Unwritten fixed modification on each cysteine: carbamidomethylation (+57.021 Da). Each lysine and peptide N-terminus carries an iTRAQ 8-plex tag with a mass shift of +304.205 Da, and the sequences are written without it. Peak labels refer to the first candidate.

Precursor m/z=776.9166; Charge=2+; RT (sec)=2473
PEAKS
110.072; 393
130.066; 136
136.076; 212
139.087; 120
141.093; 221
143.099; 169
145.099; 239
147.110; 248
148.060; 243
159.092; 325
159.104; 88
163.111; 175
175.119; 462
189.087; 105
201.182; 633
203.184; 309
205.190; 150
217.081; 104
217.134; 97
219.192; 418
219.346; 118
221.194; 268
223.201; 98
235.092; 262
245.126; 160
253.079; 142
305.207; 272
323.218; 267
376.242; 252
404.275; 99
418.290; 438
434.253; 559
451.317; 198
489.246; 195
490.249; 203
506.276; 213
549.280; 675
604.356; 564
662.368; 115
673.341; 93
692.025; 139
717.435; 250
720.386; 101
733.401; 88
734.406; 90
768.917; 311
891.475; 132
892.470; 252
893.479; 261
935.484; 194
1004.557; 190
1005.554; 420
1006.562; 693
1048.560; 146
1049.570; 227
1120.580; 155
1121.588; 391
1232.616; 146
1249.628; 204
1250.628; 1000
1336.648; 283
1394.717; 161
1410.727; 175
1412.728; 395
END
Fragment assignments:
y1 +R 175.119
y4 +PFS 506.276
y7 +GGL 733.401
y9 +GT 891.475
y10 +L 1004.557
b1 +E 434.253
b2 +D 549.280
b3 +L 662.368
y2-NH3 245.126
y4-NH3 489.246
Potential peptides:
#1 EDLGTGGLPFSR	99%
Elemental formula: C61[13C]7H109N18[15N]O22 | Mass error: -0.9 ppm | Matched intensity: 17% | Species: Penaeus vannamei

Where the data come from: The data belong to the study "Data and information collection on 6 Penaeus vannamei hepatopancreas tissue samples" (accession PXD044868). The sample was taken from Penaeus vannamei. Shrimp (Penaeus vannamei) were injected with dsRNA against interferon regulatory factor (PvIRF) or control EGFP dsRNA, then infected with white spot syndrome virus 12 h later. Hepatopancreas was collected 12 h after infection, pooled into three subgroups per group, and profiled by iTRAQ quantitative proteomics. The sample: material: hepatopancreas; treatment: white spot syndrome virus infection; time: 12 h post infection. Peptides were generated by digestion with trypsin. Measurements were performed with Q Exactive HF as the instrument.